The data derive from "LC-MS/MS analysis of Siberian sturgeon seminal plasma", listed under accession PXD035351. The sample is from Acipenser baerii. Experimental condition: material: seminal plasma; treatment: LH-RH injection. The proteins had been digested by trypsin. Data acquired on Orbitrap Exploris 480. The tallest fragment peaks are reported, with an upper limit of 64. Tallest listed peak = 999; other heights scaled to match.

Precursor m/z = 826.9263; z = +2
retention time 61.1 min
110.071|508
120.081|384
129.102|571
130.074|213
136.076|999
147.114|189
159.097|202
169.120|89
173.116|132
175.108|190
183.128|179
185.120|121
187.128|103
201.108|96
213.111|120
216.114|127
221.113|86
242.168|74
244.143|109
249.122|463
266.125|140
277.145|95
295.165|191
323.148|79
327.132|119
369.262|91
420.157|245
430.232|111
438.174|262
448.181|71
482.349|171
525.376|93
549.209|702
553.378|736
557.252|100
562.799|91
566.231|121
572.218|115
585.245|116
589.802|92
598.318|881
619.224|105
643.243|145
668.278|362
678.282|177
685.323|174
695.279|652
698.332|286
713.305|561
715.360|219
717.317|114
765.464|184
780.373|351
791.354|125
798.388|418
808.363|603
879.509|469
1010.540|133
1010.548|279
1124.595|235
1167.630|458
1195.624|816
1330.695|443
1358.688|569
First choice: RLVLAPDNMNAYLY
Est. probability: 0.99
Mods: none; Monoisotopic mass: 1651.8392 Da; Backbone bonds with an ion: 9 of 13; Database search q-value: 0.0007; Measured neutral mass: 1651.838 Da; Residues whose order the peaks leave open: R1-V3, P6-D7, L13-Y14
Explained peaks: Y immonium = 136.076, b11(2+) = 598.318, b11 = 1195.624, b5 = 553.378, b12 = 1358.688, b8 = 879.509, a11 = 1167.630, a12 = 1330.695, b9 = 1010.548, b10 = 1124.595, y2 = 295.165, b7 = 765.464, b4 = 482.349, internal PDN = 327.132, internal PDNMN = 572.218, b11-NH3(2+) = 589.802, b3 = 369.262, b10(2+) = 562.799